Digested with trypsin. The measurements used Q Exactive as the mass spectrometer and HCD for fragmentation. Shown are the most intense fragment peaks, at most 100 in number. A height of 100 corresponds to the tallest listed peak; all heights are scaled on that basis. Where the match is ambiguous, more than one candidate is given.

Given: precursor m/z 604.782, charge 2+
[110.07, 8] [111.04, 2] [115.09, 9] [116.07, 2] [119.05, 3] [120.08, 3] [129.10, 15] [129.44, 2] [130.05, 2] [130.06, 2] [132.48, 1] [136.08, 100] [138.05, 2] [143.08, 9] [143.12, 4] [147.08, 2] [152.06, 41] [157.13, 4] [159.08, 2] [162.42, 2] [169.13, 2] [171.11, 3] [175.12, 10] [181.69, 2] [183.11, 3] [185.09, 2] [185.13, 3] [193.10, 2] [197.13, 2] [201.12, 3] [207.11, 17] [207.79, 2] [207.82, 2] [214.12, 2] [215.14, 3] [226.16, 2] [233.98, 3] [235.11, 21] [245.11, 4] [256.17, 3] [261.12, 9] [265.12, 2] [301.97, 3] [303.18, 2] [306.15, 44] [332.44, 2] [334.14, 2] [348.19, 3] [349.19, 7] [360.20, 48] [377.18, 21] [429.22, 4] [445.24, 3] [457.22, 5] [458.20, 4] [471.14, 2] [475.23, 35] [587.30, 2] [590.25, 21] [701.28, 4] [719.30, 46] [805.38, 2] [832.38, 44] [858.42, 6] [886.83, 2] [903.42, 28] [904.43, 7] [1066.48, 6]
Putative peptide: AAYAIEDN[+0.9840]GQR
Estimated confidence: confident
Alternative assignments: n/a
PTMs: deamidation on N8
Chemical formula: C50H77N15O20
Bonds covered: 9 of 10
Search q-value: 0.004
Measured neutral mass: 1207.549 Da
Stretches of unproven order: none
Annotation:
115.09: a2
136.08: immonium Y
143.08: b2
157.13: internal AI-CO
175.12: y1
185.13: internal AI
207.11: internal AY-CO
235.11: internal AY
303.18: y2
306.15: b3
348.19: internal YAI
349.19: a4
360.20: y3
377.18: b4
457.22: y4-H2O
458.20: y4-NH3
475.23: y4
590.25: y5
701.28: y6-H2O
719.30: y6
832.38: y7
903.42: y8
1066.48: y9